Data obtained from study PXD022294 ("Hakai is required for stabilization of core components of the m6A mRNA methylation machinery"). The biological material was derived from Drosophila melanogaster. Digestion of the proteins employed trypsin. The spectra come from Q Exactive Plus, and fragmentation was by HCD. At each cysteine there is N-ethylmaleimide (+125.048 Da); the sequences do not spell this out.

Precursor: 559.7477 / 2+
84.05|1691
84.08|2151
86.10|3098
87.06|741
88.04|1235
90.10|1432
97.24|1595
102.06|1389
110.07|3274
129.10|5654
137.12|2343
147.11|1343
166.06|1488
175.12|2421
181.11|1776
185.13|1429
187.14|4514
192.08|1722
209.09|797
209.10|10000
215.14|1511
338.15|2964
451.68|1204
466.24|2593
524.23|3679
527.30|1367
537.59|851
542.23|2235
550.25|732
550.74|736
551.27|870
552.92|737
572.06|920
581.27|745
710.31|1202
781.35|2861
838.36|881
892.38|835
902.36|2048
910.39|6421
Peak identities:
| m/z | ion |
|---|---|
| 209.10 | b2+ |
| 910.39 | y8+ |
| 524.23 | y9++ |
| 110.07 | imm(H) |
| 338.15 | b3+ |
| 781.35 | y7+ |
| 466.24 | y4+ |
| 175.12 | y1+ |
| 181.11 | a2+ |
| 84.05 | imm(E-H2O) |
| 102.06 | imm(E) |
| 88.04 | imm(D) |
| 710.31 | y6+ |
| 892.38 | y8-H2O+ |
| 581.27 | y5+ |
| 550.74 | precursor-H2O++ |
Sequence: AHEAQ[+0.9840]DAGYR
Certainty: confident
PTMs: deamidation on Q5
Monoisotopic mass: 1117.4789 Da
Precursor mass error: +1.8 ppm
Share of listed intensity explained: 51%
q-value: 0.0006